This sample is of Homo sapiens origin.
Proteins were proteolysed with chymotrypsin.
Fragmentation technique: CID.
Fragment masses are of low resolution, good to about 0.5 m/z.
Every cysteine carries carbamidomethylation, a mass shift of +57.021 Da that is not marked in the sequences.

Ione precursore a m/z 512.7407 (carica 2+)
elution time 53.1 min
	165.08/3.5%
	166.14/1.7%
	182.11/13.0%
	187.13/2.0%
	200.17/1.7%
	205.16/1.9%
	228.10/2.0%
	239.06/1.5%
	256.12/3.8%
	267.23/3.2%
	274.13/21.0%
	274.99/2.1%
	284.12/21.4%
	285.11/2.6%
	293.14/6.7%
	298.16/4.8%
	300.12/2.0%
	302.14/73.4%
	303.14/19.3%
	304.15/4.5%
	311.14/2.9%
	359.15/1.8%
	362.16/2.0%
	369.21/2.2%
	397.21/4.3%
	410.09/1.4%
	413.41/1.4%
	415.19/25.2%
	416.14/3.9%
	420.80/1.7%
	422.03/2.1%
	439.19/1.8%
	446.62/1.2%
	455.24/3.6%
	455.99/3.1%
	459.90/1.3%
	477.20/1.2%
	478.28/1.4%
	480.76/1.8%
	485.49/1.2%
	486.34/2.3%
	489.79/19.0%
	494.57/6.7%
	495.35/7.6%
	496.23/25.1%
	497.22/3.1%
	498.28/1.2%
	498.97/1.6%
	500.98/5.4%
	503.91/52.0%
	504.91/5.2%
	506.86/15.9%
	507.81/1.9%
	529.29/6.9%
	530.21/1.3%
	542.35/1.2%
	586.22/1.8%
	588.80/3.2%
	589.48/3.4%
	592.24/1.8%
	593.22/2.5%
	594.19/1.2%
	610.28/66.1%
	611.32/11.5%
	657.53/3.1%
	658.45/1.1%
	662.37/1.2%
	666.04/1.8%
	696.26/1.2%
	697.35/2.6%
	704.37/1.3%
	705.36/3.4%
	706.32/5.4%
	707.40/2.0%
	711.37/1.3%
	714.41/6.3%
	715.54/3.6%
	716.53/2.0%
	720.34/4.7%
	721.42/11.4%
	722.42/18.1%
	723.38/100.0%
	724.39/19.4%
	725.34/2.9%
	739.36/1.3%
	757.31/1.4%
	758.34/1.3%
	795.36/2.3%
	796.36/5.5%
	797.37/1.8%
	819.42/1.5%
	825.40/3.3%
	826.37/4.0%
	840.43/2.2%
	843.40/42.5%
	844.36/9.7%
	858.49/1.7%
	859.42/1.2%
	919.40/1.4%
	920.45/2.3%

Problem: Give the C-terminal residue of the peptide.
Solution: That is tyrosine (Y).

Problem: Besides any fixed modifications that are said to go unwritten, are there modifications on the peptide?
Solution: No.

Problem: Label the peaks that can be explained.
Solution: 182.11 -> y1, 274.13 -> a2, 284.12 -> b2-H2O, 293.14 -> y2-H2O, 302.14 -> b2, 311.14 -> y2, 397.21 -> b3-H2O, 415.19 -> b3, 416.14 -> b3 iso1, 455.24 -> y7++, 496.23 -> y4, 497.22 -> y4 iso1, 503.91 -> precursor-H2O++, 529.29 -> b4, 530.21 -> b4 iso1, 593.22 -> y5-NH3, 594.19 -> y5-NH3 iso1, 610.28 -> y5, 611.32 -> y5 iso1, 697.35 -> b6-NH3, 705.36 -> y6-H2O, 706.32 -> y6-NH3, 707.40 -> y6-NH3 iso1, 714.41 -> b6, 715.54 -> b6 iso1, 723.38 -> y6, 724.39 -> y6 iso1, 825.40 -> b7-H2O, 826.37 -> b7-NH3, 843.40 -> b7, 844.36 -> b7 iso1

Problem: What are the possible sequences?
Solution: DWLNGKEY (confidence 99%)

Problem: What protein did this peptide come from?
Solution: Immunoglobulin gamma-1 heavy chain (P0DOX5), residues 314 to 321 (not unique: other genes encoding it, 4).

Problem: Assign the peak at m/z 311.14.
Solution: The peak at m/z 311.14 belongs to y2, i.e. the last 2 residues (EY), charge 1+.

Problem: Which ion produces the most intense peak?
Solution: The m/z 723.38 peak is y6, meaning the last 6 residues (LNGKEY), charge 1+.

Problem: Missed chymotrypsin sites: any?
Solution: The count is 2, after W2 and L3.